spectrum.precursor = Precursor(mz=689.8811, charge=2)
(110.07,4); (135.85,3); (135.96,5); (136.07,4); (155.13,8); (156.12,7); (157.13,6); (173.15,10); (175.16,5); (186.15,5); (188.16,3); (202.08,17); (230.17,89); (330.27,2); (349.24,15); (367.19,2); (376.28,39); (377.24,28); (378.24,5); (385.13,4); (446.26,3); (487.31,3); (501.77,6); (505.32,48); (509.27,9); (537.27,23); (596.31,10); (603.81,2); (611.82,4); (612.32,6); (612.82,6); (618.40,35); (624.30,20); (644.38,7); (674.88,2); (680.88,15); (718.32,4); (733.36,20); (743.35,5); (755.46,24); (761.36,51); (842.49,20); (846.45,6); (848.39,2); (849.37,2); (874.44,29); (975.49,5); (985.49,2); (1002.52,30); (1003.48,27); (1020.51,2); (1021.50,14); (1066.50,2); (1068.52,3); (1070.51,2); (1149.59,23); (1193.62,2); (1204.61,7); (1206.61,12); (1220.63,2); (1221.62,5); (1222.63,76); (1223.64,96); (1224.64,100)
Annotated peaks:
376.28 → y1+ +K(tmt)
505.32 → y2+ +E
618.40 → y3+ +I
755.46 → y4+ +H
378.24 → y4++
842.49 → y5+ +S
1002.52 → y6+ +C(cam)
501.77 → y6++
377.24 → b1+ +(tmt)-F
537.27 → b2+ +C(cam)
624.30 → b3+ +S
761.36 → b4+ +H
874.44 → b5+ +I
1003.48 → b6+ +E
487.31 → y2-H2O+
743.35 → b4-H2O+
349.24 → a1+
509.27 → a2+
596.31 → a3+
733.36 → a4+
846.45 → a5+
975.49 → a6+
680.88 → precursor-H2O++
385.13 → C(cam)SH internal
110.07 → imm. H
230.17 → whole tag
Call: (tmt)-FC(cam)SHIEK(tmt) - 99%
Modified residues: a TMT 6/10/11-plex tag on the N-terminus, carbamidomethylation on C2 and a TMT 6/10/11-plex tag on K7
Backbone bonds with an ion: 6 of 6
Measured neutral mass: 1377.748 Da
Order not shown by the fragments: none

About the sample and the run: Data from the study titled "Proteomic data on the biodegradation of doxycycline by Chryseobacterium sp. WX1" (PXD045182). The sample was taken from Chryseobacterium sp. P567. The sample: strain: WX1; material: cells; time: 24 h; medium: doxycycline degradation medium. Protein digestion was performed with trypsin. Instrument: Orbitrap Exploris 480 (fragmentation by HCD).